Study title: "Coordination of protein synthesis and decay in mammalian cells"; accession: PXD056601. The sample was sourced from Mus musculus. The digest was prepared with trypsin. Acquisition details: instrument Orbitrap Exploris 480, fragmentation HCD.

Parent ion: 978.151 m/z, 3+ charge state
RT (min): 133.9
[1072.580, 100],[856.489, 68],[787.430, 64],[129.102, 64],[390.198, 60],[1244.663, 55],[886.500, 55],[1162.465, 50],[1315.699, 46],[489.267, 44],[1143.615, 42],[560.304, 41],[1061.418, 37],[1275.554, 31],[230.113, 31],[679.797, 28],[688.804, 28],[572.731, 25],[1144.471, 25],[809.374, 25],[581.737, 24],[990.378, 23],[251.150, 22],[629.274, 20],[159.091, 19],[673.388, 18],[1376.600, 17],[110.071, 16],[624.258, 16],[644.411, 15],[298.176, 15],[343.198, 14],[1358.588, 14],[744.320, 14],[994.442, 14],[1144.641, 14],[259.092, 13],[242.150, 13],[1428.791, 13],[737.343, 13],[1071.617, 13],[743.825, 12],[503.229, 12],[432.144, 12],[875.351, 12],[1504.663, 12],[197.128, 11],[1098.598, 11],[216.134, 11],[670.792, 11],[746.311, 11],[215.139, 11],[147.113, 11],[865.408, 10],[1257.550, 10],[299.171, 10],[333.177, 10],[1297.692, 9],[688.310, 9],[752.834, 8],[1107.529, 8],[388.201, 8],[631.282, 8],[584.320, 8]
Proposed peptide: KMQDQDEDATLTQLATAWVNLAVGGEK 99%
PTMs: none
Calculated monoisotopic mass: 2931.4284 Da
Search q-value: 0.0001
Measured neutral mass: 2931.431 Da
Residues whose order the peaks leave open: K1-Q3, G25-E26
Assigned peaks:
- y1-H2O, 129.102
- y1, 147.113
- imm W, 159.091
- internal-TL-H2O, 197.128
- internal-TL, 215.139
- internal-TQ, 230.113
- internal-QL, 242.150
- internal-NLA, 299.171
- y3, 333.177
- internal-LTQ, 343.198
- b3, 388.201
- y4, 390.198
- y5, 489.267
- b4, 503.229
- y6, 560.304
- b10-H2O(2+), 572.731
- b10(2+), 581.737
- b11-H2O(2+), 629.274
- b5, 631.282
- y7, 673.388
- b12-H2O(2+), 679.797
- b12(2+), 688.804
- b13-H2O(2+), 743.825
- b13-NH3(2+), 744.320
- b6, 746.311
- b13(2+), 752.834
- y8, 787.430
- b14(2+), 809.374
- b7, 875.351
- y9, 886.500
- b8, 990.378
- b9, 1061.418
- y10, 1072.580
- y11, 1143.615
- b10, 1162.465
- y12, 1244.663
- b11-H2O, 1257.550
- b11, 1275.554
- y13-H2O, 1297.692
- y13, 1315.699
- b12-H2O, 1358.588
- b12, 1376.600
- y14, 1428.791
- b13, 1504.663
Probably co-isolated: LHDEEIQELQAQIQEQHVQIDVDVSKPDLTAALR (4+, m/z 978.00): b2 251.150, b5 624.258, y6 644.411, b6 737.343, y8 856.489, b7 865.408, b8 994.442, y10 1071.617, b9 1107.529